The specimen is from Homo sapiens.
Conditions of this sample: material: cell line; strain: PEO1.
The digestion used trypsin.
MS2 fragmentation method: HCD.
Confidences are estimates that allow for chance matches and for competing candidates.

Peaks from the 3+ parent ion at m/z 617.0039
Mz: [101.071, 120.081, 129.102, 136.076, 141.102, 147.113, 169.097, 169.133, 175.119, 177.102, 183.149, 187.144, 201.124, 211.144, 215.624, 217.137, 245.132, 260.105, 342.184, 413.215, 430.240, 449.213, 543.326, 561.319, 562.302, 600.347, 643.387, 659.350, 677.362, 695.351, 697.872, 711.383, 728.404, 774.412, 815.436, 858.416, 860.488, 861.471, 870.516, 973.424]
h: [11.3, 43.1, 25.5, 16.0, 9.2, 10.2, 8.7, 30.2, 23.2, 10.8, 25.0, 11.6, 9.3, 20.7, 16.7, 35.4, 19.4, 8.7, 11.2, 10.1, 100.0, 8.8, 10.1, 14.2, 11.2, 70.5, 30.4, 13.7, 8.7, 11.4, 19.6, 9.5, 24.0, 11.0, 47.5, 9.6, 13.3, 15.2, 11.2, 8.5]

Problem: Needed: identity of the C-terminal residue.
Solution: Arginine, written R.

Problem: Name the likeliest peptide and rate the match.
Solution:
#1 IMPLPAGGPSISQGLPASR	99%

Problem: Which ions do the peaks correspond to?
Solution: {"y4+": 430.240, "y6+": 600.347, "y8+": 815.436, "a2+": 217.137, "PL-CO internal": 183.149, "y7+": 728.404, "y1+": 175.119, "PL internal": 211.144, "y15++": 697.872, "b2+": 245.132, "y4++": 215.624, "Imm-Q": 101.071, "b3+": 342.184, "y5+": 543.326, "y4-NH3+": 413.215, "y7-NH3+": 711.383, "SI internal": 201.124, "PA-CO internal": 141.102, "PA internal": 169.097}